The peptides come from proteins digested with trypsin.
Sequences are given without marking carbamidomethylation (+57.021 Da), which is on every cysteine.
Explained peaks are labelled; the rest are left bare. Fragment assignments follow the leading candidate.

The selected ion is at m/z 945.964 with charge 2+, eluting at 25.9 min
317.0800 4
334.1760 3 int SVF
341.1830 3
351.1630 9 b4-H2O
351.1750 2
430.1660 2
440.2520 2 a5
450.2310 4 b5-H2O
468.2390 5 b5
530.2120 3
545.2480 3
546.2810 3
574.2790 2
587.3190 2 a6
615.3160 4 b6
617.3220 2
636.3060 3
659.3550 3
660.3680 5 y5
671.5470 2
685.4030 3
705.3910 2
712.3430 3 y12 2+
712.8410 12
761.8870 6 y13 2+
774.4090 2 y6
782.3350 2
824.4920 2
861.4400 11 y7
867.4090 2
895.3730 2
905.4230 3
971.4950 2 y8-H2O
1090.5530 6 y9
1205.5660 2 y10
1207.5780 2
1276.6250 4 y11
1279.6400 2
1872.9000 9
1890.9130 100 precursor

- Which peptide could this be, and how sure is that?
  (-17.03)-QAVSVFADTQSNEIKDR (near certain)

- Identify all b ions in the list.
  b5 and b6.